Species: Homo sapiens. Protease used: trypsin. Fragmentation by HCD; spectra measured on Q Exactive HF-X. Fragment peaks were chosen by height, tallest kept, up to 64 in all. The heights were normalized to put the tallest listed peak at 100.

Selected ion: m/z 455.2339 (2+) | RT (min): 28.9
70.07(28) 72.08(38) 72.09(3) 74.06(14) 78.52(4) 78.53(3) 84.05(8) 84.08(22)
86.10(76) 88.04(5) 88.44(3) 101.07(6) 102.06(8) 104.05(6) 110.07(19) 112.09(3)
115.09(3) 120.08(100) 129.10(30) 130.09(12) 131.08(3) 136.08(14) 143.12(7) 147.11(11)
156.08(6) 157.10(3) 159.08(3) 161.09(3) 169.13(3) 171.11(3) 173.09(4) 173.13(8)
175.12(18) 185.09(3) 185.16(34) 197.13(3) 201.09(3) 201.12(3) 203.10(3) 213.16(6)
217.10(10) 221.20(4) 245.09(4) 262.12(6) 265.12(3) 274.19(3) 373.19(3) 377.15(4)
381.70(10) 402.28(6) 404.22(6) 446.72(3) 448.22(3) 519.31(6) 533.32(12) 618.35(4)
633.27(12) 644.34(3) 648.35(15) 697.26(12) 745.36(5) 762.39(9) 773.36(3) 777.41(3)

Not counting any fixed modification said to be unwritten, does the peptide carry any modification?
No, none to report.

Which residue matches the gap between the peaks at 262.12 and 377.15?
The step is 115.03; aspartate (D) has residue mass 115.03 and matches it.

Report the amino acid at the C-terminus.
Arginine, symbol R.

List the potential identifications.
#1 FNDMKVR | high

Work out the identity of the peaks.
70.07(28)[n/a] 72.08(38)[immonium V] 72.09(3)[n/a] 74.06(14)[n/a] 78.52(4)[n/a] 78.53(3)[n/a] 84.05(8)[n/a] 84.08(22)[immonium K-17]
86.10(76)[n/a] 88.04(5)[immonium D] 88.44(3)[n/a] 101.07(6)[n/a] 102.06(8)[n/a] 104.05(6)[immonium M] 110.07(19)[n/a] 112.09(3)[immonium R-17]
115.09(3)[n/a] 120.08(100)[immonium F] 129.10(30)[n/a] 130.09(12)[n/a] 131.08(3)[n/a] 136.08(14)[n/a] 143.12(7)[n/a] 147.11(11)[n/a]
156.08(6)[n/a] 157.10(3)[n/a] 159.08(3)[n/a] 161.09(3)[n/a] 169.13(3)[n/a] 171.11(3)[n/a] 173.09(4)[n/a] 173.13(8)[n/a]
175.12(18)[y1] 185.09(3)[n/a] 185.16(34)[n/a] 197.13(3)[n/a] 201.09(3)[n/a] 201.12(3)[n/a] 203.10(3)[n/a] 213.16(6)[n/a]
217.10(10)[n/a] 221.20(4)[n/a] 245.09(4)[b2-17] 262.12(6)[b2] 265.12(3)[n/a] 274.19(3)[y2] 373.19(3)[y6-17^2] 377.15(4)[b3]
381.70(10)[y6^2] 402.28(6)[y3] 404.22(6)[n/a] 446.72(3)[precursor-17^2] 448.22(3)[n/a] 519.31(6)[n/a] 533.32(12)[y4] 618.35(4)[n/a]
633.27(12)[n/a] 644.34(3)[n/a] 648.35(15)[y5] 697.26(12)[n/a] 745.36(5)[y6-17] 762.39(9)[y6] 773.36(3)[n/a] 777.41(3)[n/a]